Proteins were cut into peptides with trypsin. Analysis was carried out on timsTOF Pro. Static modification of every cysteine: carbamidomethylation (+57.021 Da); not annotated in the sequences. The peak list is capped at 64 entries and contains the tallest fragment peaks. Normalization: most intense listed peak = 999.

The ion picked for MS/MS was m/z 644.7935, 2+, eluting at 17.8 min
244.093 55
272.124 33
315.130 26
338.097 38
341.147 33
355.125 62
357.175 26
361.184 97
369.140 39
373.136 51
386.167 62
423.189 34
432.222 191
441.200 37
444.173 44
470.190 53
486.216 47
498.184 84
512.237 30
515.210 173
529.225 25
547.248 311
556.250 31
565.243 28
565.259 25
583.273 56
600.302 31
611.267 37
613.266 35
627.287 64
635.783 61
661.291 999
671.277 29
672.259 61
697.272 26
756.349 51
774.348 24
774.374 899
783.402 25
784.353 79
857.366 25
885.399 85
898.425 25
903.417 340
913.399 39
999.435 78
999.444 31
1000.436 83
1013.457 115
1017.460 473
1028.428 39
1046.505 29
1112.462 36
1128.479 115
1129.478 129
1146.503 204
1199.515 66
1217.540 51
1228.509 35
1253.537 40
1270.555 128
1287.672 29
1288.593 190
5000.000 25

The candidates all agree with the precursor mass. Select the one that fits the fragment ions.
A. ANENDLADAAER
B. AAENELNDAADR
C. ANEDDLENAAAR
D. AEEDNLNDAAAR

The answer is B, AAENELNDAADR. Looking at matched b and y ions, we get 2 for A, 14 for B, 2 for C and 1 for D.

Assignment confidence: 0.99
Peak annotations:
- 361.18: y(3)
- 432.22: y(4)
- 547.25: y(5)
- 661.29: y(6)
- 774.37: y(7)
- 903.42: y(8)
- 1017.46: y(9)
- 1146.50: y(10)
- 1217.54: y(11)
- 272.12: b(3)
- 386.17: b(4)
- 515.21: b(5)
- 857.37: b(8)
- 999.44: b(10)
- 885.40: y(8)-H2O
- 999.44: y(9)-H2O
- 1000.44: y(9)-NH3
- 1129.48: y(10)-NH3
- 565.24: y(10)-NH3++
- 369.14: b(4)-NH3
- 498.18: b(5)-NH3
- 611.27: b(6)-NH3
- 635.78: parent-H2O++
- 244.09: EN internal
- 315.13: AEN internal
- 355.13: ENE-H2O internal
- 357.18: NEL internal
- 373.14: ENE internal
- 444.17: AENE internal
- 486.22: ENEL internal